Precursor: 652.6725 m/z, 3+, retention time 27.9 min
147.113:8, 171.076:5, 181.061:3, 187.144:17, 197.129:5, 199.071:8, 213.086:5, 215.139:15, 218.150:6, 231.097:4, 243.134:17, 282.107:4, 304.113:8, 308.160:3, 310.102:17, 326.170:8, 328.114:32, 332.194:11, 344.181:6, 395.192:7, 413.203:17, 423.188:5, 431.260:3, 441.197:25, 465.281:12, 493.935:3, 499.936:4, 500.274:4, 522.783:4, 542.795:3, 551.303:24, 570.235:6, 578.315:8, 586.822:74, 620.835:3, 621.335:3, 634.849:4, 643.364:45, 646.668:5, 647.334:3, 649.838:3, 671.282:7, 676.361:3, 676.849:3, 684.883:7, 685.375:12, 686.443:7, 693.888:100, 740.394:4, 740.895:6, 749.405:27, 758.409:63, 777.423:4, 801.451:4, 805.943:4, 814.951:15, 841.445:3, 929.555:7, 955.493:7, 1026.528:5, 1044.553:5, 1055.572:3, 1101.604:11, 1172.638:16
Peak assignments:
693.888 y13++
586.822 y11++
758.409 y14++
643.364 y12++
328.114 b3
749.405 y14-H2O++
441.197 b4
551.303 y10++
243.134 internal EL
187.144 internal TI-CO
310.102 b3-H2O
413.203 a4
1172.638 y11
814.951 y15++
215.139 internal TI
465.281 y8++
685.375 y13-NH3++
1101.604 y10
332.194 y3
147.113 y1
326.170 internal LET-H2O
578.315 y11-NH3++
199.071 b2
929.555 y8
684.883 y13-H2O++
671.282 b6
570.235 b5
344.181 internal LET
218.150 y2
423.188 b4-H2O
197.129 internal TI-H2O
213.086 internal ET-H2O
171.076 a2
646.668 p-H2O+++
801.451 y7
231.097 internal ET
634.849 y12-NH3++
805.943 y15-H2O++
181.061 b2-H2O
431.260 y4
542.795 y10-NH3++
Possible peptides:
1) [Gln->pyro-Glu]-QSELETIAGDKDRVVNAK - 99%
Calculated monoisotopic mass: 1954.9960 Da
Matched intensity: 87%
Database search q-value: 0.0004
Source protein: VWFA domain-containing protein (PMEA_00009234, A0AAU9WQ06)
Order taken from the database: Q1-S2, G9-D10, D12-V14

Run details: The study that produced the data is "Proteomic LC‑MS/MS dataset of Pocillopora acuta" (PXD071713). organism=Pocillopora acuta. Sample conditions: material: whole larvae (pool of 10); time: planula larva. Protease for the digest: trypsin. Mass spectrometer Q Exactive HF, fragmentation HCD.